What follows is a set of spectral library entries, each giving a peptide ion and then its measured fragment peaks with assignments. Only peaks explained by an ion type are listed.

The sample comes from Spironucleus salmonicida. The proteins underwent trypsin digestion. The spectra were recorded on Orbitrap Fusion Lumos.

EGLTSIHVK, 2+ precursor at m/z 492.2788
129.102 = 33 <y1-H2O>
130.085 = 8 <y1-NH3>
147.112 = 10 <y1>
187.071 = 28 <b2>
246.180 = 22 <y2>
282.144 = 8 <b3-H2O>
338.180 = 25 <int(SIH)>
342.704 = 18 <y6²⁺>
383.190 = 12 <b4-H2O>
383.239 = 39 <y3>
437.249 = 12 <int(SIHV)>
439.229 = 11 <int(TSIH)>
483.272 = 11 <parent-H2O²⁺>
496.321 = 24 <y4>
583.354 = 100 <y5>
684.400 = 91 <y6>
720.364 = 8 <b7-H2O>
Confidence in the match: 99%

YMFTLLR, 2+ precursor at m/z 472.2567
136.075 = 21 <Imm-Y>
267.115 = 35 <a2>
502.332 = 22 <y4>
649.400 = 100 <y5>
780.441 = 9 <y6>
Confidence in the match: 98%

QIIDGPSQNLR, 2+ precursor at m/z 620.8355
175.118 = 4 <y1>
214.154 = 40 <a2>
224.138 = 14 <b2-H2O>
225.122 = 2 <b2-NH3>
229.117 = 7 <int(ID)>
242.149 = 15 <b2>
286.138 = 2 <int(IDG)>
288.202 = 1 <y2>
337.221 = 5 <b3-H2O>
338.205 = 2 <b3-NH3>
355.233 = 1 <b3>
357.697 = 6 <y6²⁺>
385.218 = 2 <y3-NH3>
386.208 = 2 <y7²⁺>
402.244 = 6 <y3>
452.249 = 12 <b4-H2O>
500.262 = 2 <y9²⁺>
530.303 = 8 <y4>
611.828 = 29 <parent-H2O²⁺>
617.333 = 7 <y5>
714.386 = 37 <y6>
754.384 = 5 <y7-NH3>
771.407 = 100 <y7>
868.423 = 6 <y8-H2O>
869.414 = 6 <y8-NH3>
886.433 = 73 <y8>
981.513 = 4 <y9-H2O>
999.517 = 72 <y9>
1112.601 = 6 <y10>
Confidence in the match: 99%

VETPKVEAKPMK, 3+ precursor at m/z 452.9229
129.102 = 80 <y1-H2O>
130.086 = 7 <y1-NH3>
147.113 = 28 <y1>
201.123 = 74 <a2>
226.155 = 55 <int(PK)>
229.100 = 14 <int(PM)>
229.118 = 47 <b2>
278.152 = 7 <y2>
327.202 = 11 <int(TPK)>
357.195 = 9 <y3-H2O>
375.206 = 67 <y3>
426.270 = 9 <int(TPKV)>
465.775 = 29 <y8²⁺>
514.302 = 100 <y9²⁺>
564.823 = 74 <y10²⁺>
574.336 = 14 <y5>
620.342 = 69 <y11-H2O²⁺>
629.345 = 11 <y11²⁺>
653.397 = 21 <int(PKVEAK)>
703.379 = 33 <y6>
802.452 = 81 <y7>
930.546 = 9 <y8>
1027.596 = 13 <y9>
Confidence in the match: 99%